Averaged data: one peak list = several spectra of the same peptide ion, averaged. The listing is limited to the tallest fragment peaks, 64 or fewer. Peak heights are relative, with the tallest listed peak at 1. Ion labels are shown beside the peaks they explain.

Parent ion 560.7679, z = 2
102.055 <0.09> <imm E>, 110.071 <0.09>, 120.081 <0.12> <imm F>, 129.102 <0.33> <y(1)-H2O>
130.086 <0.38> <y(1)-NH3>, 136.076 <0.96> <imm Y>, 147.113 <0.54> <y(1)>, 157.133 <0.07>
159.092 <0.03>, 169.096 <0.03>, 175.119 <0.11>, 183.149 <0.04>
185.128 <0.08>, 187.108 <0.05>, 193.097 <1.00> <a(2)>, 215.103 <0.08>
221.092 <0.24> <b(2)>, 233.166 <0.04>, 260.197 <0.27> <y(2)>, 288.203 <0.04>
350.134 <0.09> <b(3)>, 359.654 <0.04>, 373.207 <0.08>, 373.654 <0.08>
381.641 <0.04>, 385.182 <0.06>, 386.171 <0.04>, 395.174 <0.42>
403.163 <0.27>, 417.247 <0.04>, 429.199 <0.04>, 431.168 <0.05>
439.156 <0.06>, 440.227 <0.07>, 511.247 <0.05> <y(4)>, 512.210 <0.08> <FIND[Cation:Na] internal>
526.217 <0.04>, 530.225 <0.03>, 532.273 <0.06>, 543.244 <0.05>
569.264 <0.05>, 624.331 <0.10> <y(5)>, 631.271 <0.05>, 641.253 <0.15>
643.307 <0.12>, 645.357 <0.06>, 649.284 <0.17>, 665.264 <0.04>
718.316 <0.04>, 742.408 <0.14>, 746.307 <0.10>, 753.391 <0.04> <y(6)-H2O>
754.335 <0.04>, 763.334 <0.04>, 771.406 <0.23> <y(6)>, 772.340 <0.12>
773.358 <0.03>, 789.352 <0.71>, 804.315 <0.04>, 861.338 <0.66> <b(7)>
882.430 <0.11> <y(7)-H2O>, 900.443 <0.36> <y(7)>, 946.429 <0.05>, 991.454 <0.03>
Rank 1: GYEFINDIK plus a sodium ion in place of a proton (+21.982 Da), site not determined
Probability: 99%
From protein: Elongation factor G (fusA, P0A6M8)

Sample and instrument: This one is from Escherichia coli. Precursor fragmentation: HCD.